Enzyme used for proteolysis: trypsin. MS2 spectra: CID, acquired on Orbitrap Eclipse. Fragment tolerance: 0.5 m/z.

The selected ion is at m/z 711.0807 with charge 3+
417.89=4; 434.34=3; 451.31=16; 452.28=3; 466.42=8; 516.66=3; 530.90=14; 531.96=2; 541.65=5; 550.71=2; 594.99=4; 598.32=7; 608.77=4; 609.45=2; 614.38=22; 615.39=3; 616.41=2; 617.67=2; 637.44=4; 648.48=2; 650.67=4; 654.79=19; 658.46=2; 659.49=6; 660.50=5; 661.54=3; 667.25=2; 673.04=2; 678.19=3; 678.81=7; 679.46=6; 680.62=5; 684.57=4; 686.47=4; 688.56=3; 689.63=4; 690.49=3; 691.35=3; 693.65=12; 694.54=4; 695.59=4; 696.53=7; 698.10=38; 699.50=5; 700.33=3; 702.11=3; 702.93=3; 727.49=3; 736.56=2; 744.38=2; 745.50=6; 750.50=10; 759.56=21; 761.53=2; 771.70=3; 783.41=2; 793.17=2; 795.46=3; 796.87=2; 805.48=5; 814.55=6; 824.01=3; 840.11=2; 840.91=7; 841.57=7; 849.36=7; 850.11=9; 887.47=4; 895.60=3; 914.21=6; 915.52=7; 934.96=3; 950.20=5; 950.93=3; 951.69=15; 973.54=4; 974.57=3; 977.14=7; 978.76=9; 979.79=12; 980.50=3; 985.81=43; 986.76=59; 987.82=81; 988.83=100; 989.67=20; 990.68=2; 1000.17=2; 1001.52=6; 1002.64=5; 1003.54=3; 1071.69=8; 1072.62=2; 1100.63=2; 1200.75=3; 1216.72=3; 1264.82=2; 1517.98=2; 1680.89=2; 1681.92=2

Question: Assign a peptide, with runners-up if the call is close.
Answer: [+304.2071]-ELIRDEGVTSLYK[+304.2071]
Estimated confidence: 99%
Competing matches: none in contention

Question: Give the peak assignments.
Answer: 451.31 y1; 614.38 y2; 727.49 y3; 814.55 y4; 915.52 y5; 1071.69 y7; 1200.75 y8; 658.46 y9^2+; 736.56 y10^2+; 793.17 y11^2+; 530.90 b6^2+; 1216.72 b8; 659.49 b9^2+; 1517.98 b11; 759.56 b11^2+; 1680.89 b12; 750.50 b11-H2O^2+; 452.28 y1 isotope; 615.39 y2 isotope; 1072.62 y7 isotope; 1681.92 b12 isotope